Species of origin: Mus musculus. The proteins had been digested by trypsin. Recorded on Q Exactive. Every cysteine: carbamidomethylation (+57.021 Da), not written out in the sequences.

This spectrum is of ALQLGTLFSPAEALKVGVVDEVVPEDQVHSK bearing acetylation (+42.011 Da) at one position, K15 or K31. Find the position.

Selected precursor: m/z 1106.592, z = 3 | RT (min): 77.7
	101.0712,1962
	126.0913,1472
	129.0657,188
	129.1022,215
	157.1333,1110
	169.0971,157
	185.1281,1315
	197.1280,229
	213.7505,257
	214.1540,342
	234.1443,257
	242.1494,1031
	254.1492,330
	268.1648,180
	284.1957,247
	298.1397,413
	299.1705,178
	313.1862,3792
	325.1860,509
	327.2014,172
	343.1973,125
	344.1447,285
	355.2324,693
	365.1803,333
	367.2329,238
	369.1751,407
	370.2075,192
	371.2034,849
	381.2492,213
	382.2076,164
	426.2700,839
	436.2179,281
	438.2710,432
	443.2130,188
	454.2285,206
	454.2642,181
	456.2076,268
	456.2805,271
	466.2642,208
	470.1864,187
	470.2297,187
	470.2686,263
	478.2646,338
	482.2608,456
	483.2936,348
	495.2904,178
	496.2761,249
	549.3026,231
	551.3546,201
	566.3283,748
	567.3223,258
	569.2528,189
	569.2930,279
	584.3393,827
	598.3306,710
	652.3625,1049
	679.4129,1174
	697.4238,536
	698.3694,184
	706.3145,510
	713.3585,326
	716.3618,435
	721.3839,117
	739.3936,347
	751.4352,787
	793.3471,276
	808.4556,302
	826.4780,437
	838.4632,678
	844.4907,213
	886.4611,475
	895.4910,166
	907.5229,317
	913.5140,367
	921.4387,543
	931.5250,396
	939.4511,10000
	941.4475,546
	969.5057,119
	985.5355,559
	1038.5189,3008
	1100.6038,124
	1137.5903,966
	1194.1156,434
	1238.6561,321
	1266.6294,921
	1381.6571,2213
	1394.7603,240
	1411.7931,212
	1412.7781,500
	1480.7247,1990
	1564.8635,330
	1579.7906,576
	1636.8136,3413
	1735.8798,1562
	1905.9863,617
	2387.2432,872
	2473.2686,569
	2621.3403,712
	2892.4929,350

The modification is on K15: ALQLGTLFSPAEALK[Acetyl]VGVVDEVVPEDQVHSK. Ion(s) y8+ at 939.4511, y9+ at 1038.5189 and y15+ at 1636.8136: match for K15, no match for K31.

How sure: 0.99
Peak identities: y2+ (234.1443) | y3+ (371.2034) | y4+ (470.2686) | y5+ (598.3306) | y6+ (713.3585) | y8+ (939.4511) | y8++ (470.2297) | y9+ (1038.5189) | y10+ (1137.5903) | y10++ (569.2930) | y11+ (1266.6294) | y12+ (1381.6571) | y13+ (1480.7247) | y14+ (1579.7906) | y15+ (1636.8136) | y16+ (1735.8798) | y17+ (1905.9863) | y22+ (2387.2432) | y22++ (1194.1156) | y24+ (2621.3403) | y27+ (2892.4929) | b2+ (185.1281) | b3+ (313.1862) | b4+ (426.2700) | b5+ (483.2936) | b6+ (584.3393) | b7+ (697.4238) | b8+ (844.4907) | b9+ (931.5250) | b14+ (1412.7781) | y1-H2O+ (129.1022) | y8-H2O+ (921.4387) | b5-NH3+ (466.2642) | b6-H2O+ (566.3283) | b7-H2O+ (679.4129) | b8-H2O+ (826.4780) | b9-H2O+ (913.5140) | b14-H2O+ (1394.7603) | b15-H2O+ (1564.8635) | a2+ (157.1333) | int PA (169.0971) | int VP (197.1280) | int LQ-CO (214.1540) | int LQ (242.1494) | int LK[Acetyl] (284.1957) | int PAE (298.1397) | int QLG (299.1705) | int K[Acetyl]VG (327.2014) | int VDE (344.1447) | int LQL (355.2324) | int PAEA (369.1751) | int VVDE (443.2130) | int PEDQ (470.1864) | int PAEAL (482.2608) | int PEDQV (569.2528) | int PAEALK[Acetyl] (652.3625) | int PEDQVH (706.3145) | Imm-Q (101.0712) | Imm-K(ac)-NH3 (126.0913)